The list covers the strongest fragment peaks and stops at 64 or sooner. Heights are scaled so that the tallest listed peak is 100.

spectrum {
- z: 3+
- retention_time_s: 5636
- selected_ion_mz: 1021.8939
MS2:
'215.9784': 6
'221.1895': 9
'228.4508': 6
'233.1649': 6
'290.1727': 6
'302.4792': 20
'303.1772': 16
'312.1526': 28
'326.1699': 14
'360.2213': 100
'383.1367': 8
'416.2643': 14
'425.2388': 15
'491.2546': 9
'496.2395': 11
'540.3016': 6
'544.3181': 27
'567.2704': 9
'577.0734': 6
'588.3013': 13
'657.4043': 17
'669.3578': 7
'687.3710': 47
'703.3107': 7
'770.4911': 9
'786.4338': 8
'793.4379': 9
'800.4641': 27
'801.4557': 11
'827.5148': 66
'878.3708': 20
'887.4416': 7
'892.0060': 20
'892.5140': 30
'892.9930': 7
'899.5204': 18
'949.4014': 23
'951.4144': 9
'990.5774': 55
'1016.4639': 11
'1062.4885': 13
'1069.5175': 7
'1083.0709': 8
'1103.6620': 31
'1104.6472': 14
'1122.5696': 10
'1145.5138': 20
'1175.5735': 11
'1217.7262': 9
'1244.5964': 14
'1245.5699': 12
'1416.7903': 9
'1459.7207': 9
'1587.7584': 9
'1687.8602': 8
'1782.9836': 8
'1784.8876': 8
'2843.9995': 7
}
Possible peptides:
- IVPVDIYVPGC[Nethylmaleimide]PPTAEALLYGILQLQR, fair
- IVPVDYIVPGC[Nethylmaleimide]PPTAEALLYGILQLQR, speculative
Measured neutral mass: 3062.660 Da
Annotated peaks (first sequence): 303.1772 [y2], 312.1526 [internal-PVD], 383.1367 [internal-PGC[Nethylmaleimide]], 416.2643 [y3], 425.2388 [internal-PVDI], 496.2395 [internal-PPTAE], 544.3181 [y4], 588.3013 [internal-PVDIY], 657.4043 [y5], 687.3710 [internal-PVDIYV], 770.4911 [y6], 786.4338 [y14-NH3^2], 800.4641 [b7], 827.5148 [y7], 892.0060 [y16^2], 892.5140 [y16^2 13C], 899.5204 [b8], 990.5774 [y8], 1083.0709 [y19^2], 1103.6620 [y9], 1782.9836 [y16]

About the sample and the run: Sample species: Rattus norvegicus. Recorded for this sample: material: cardiac mitochondria; treatment: ex vivo ischemia-reperfusion; medium: hyperglycemic Krebs-Henseleit buffer. Digested with trypsin. Instrument used: Q Exactive HF.